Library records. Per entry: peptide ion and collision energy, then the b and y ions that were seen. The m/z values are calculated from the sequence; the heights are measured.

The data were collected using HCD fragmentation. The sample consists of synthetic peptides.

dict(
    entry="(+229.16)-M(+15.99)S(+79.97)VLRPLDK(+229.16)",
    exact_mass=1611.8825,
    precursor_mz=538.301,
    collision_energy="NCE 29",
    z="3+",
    masses=np.array([351.223, 376.276, 377.206, 429.274, 456.732, 485.816, 491.303, 535.350, 544.204, 604.387, 618.849, 619.314, 701.440, 756.356]),
    heights=np.array([11, 21, 3, 20, 100, 14, 12, 58, 7, 3, 2, 7, 72, 4]),
    assignment=["y4++", "y1", "b1", "y5++", "b5++", "y6++", "y2", "y7++", "b2", "y3", "y8++", "b8++", "y4", "b4"]
)

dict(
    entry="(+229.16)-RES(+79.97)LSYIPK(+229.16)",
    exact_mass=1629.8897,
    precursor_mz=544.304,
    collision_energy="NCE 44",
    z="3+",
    masses=np.array([193.639, 237.168, 258.161, 341.660, 376.276, 386.271, 441.718, 473.328, 515.314, 586.413]),
    heights=np.array([8, 11, 9, 5, 36, 5, 1, 100, 3, 3]),
    assignment=["b1++", "y2++", "b2++", "b3++", "y1", "b1", "b5++", "y2", "b2", "y3"]
)

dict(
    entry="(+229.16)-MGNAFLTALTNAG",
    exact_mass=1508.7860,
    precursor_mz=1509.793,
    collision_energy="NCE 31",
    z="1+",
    masses=np.array([361.211, 418.232, 532.275, 603.312, 750.381, 863.465, 964.512, 1035.549, 1148.634, 1249.681, 1363.724]),
    heights=np.array([16, 11, 29, 56, 100, 90, 90, 79, 50, 30, 20]),
    assignment=["b1", "b2", "b3", "b4", "b5", "b6", "b7", "b8", "b9", "b10", "b11"]
)

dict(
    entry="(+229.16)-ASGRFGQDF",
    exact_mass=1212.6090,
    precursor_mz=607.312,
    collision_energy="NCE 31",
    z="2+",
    masses=np.array([166.086, 281.113, 301.185, 301.207, 374.719, 388.239, 403.230, 445.261, 467.259, 524.772, 601.362, 613.262, 805.452, 826.384, 913.416]),
    heights=np.array([4, 5, 3, 3, 2, 1, 3, 1, 5, 100, 2, 2, 1, 2, 9]),
    assignment=["y1", "y2", "b4++", "b1", "b5++", "b2", "b6++", "b3", "b7++", "b8++", "b4", "y5", "b6", "y7", "y8"]
)

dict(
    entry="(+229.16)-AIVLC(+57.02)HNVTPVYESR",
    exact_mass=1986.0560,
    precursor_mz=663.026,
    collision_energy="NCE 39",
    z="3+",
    masses=np.array([175.119, 262.151, 301.207, 375.693, 391.194, 414.291, 462.270, 513.360, 519.292, 554.257, 568.826, 626.444, 653.325, 750.378, 786.474, 851.426, 950.494, 1064.537, 1201.596, 1361.627]),
    heights=np.array([22, 44, 17, 4, 4, 43, 25, 82, 85, 13, 13, 91, 5, 100, 83, 51, 36, 35, 6, 4]),
    assignment=["y1", "y2", "b1", "y6++", "y3", "b2", "b6++", "b3", "b7++", "y4", "b8++", "b4", "y5", "y6", "b5", "y7", "y8", "y9", "y10", "y11"]
)

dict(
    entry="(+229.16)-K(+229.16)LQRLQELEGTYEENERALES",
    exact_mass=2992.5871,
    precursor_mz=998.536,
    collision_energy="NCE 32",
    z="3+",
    masses=np.array([492.840, 549.382, 575.315, 587.428, 613.411, 677.932, 734.474, 798.995, 818.400, 827.506, 878.030, 947.443, 959.562, 1024.083, 1076.485, 1088.604, 1145.626, 1204.090, 1210.147, 1239.549, 1340.596, 1397.618, 1639.745]),
    heights=np.array([14, 9, 30, 10, 17, 56, 26, 100, 23, 10, 16, 29, 14, 33, 6, 31, 14, 9, 19, 11, 6, 27, 7]),
    assignment=["b4++", "b5++", "y5", "b1", "b6++", "b7++", "b8++", "b9++", "y7", "b10++", "b11++", "y8", "b12++", "b13++", "y9", "b14++", "b15++", "y20++", "b16++", "y10", "y11", "y12", "y14"]
)

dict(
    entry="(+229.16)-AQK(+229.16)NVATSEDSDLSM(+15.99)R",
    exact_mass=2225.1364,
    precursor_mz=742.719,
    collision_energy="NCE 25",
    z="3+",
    masses=np.array([500.321, 522.270, 535.840, 586.364, 694.401, 724.329, 751.914, 852.944, 909.486, 1156.479, 1227.516]),
    heights=np.array([33, 42, 33, 17, 17, 25, 58, 100, 8, 8, 8]),
    assignment=["b5++", "y4", "b6++", "b7++", "b9++", "y6", "b10++", "b12++", "b13++", "y10", "y11"]
)

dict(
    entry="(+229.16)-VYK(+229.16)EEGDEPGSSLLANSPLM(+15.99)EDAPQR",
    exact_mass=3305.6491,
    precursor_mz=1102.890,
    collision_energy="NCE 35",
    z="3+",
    masses=np.array([175.119, 303.178, 329.239, 358.172, 400.230, 425.284, 471.267, 489.805, 492.302, 536.758, 554.326, 580.274, 582.837, 586.294, 640.350, 704.872, 715.337, 753.398, 781.909, 825.425, 849.560, 862.372, 868.941, 925.483, 975.456, 978.602, 982.025, 1017.543, 1072.509, 1074.565, 1107.645, 1118.081, 1159.541, 1164.667, 1223.149, 1273.584, 1279.693, 1344.621, 1408.736, 1457.705, 1562.810, 1570.789, 1649.842, 1657.821, 1736.874, 1801.875, 1849.958, 1898.928, 1963.042]),
    heights=np.array([11, 1, 12, 2, 20, 4, 84, 9, 5, 5, 16, 2, 2, 12, 100, 48, 10, 10, 14, 26, 6, 6, 46, 40, 3, 6, 27, 14, 15, 9, 8, 4, 7, 3, 2, 11, 32, 12, 29, 9, 3, 2, 2, 2, 2, 1, 3, 3, 2]),
    assignment=["y1", "y2", "b1", "y6++", "y3", "b3++", "y4", "b4++", "b2", "y9++", "b5++", "y10++", "b6++", "y5", "b7++", "b8++", "y6", "b9++", "b10++", "b11++", "b3", "y7", "b12++", "b13++", "y8", "b4", "b14++", "b15++", "y9", "b16++", "b5", "b17++", "y10", "b6", "b19++", "y11", "b7", "y12", "b8", "y13", "b10", "y14", "b11", "y15", "b12", "y17", "b13", "y18", "b14"]
)

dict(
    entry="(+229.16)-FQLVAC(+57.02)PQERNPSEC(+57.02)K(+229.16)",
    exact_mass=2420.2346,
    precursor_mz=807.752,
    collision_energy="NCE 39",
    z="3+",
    masses=np.array([268.657, 376.276, 377.239, 425.221, 505.297, 536.306, 560.293, 618.381, 624.814, 665.349, 717.450, 729.890, 737.370, 752.381, 786.911, 788.487, 817.385, 849.434, 852.903, 902.438, 943.475, 948.517, 958.980, 963.477, 1023.009, 1119.578, 1173.629, 1473.732]),
    heights=np.array([1, 31, 81, 10, 100, 40, 19, 74, 2, 13, 54, 14, 16, 12, 9, 42, 7, 53, 16, 12, 5, 24, 9, 14, 10, 2, 2, 2]),
    assignment=["y2++", "y1", "b1", "y5++", "b2", "y2", "y7++", "b3", "y8++", "y3", "b4", "b10++", "y10++", "y4", "b11++", "b5", "y11++", "y5", "y12++", "y13++", "b14++", "b6", "y14++", "y6", "y15++", "y7", "b8", "y10"]
)

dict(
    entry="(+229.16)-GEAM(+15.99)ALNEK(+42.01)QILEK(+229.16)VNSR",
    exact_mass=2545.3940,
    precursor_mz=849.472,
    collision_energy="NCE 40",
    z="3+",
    masses=np.array([175.119, 262.151, 287.192, 376.194, 416.234, 416.764, 475.262, 487.271, 634.307, 705.344, 743.451, 832.520, 921.536, 957.055, 961.563, 1061.513, 1074.647, 1187.731, 1315.790, 1485.895]),
    heights=np.array([56, 23, 35, 29, 96, 44, 32, 100, 30, 38, 30, 39, 13, 18, 42, 14, 82, 48, 48, 16]),
    assignment=["y1", "y2", "b1", "y3", "b2", "y5++", "y4", "b3", "b4", "b5", "y10++", "y5", "y13++", "y14++", "y6", "b8", "y7", "y8", "y9", "y10"]
)

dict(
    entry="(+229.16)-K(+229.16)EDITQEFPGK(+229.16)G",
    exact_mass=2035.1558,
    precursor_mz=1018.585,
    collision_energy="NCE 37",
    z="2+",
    masses=np.array([432.245, 433.297, 490.319, 587.371, 651.869, 716.471, 725.403, 734.440, 831.498, 863.482, 944.582, 981.069, 991.541, 1045.629, 1092.589, 1173.688, 1205.673, 1302.731, 1320.700, 1449.799]),
    heights=np.array([1, 12, 7, 100, 14, 13, 4, 27, 64, 7, 11, 4, 5, 8, 7, 12, 6, 22, 3, 12]),
    assignment=["y6++", "y2", "y3", "y4", "b7++", "b2", "b8++", "y5", "b3", "y6", "b4", "b11++", "y7", "b5", "y8", "b6", "y9", "b7", "y10", "b8"]
)

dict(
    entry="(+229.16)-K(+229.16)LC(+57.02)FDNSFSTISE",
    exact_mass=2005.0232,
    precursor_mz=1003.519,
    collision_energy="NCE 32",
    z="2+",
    masses=np.array([148.060, 235.092, 348.177, 587.428, 618.844, 662.360, 700.512, 735.894, 779.410, 829.934, 860.543, 886.476, 929.992, 1007.611, 1122.638, 1236.681, 1323.713, 1470.781, 1557.814]),
    heights=np.array([6, 26, 6, 23, 38, 94, 9, 85, 100, 68, 6, 17, 13, 4, 15, 9, 8, 4, 2]),
    assignment=["y1", "y2", "y3", "b1", "b6++", "b7++", "b2", "b8++", "b9++", "b10++", "b3", "b11++", "b12++", "b4", "b5", "b6", "b7", "b8", "b9"]
)